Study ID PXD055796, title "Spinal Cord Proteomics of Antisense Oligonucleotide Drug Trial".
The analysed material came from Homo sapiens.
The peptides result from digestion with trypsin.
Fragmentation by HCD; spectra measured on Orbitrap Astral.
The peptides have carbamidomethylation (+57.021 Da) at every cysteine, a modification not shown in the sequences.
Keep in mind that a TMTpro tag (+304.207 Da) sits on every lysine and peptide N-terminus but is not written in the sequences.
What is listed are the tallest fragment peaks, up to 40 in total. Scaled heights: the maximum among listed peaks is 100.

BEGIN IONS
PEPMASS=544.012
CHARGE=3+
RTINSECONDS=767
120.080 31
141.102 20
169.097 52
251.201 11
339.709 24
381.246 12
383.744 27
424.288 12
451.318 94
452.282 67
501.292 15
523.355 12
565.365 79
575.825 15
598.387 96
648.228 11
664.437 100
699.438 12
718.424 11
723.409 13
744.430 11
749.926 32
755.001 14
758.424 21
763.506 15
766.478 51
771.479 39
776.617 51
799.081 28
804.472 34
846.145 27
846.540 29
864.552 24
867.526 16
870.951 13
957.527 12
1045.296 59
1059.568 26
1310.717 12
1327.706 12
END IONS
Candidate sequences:
1. FIVVTPAFK (0.99)
Calculated monoisotopic mass: 1629.0151 Da
Matched intensity: 58%
Bond coverage: 7 of 8
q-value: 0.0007
Neutral mass: 1629.014 Da
Interpreted peaks:
b3 664.437
y2 598.387
y1 451.318
b2 565.365
b1 452.282
PA internal 169.097
y4 766.478
immonium F 120.080
b5-H2O 846.540
y4(2+) 383.744
b5 864.552
PA-CO internal 141.102
y5 867.526
b4 763.506
a1 424.288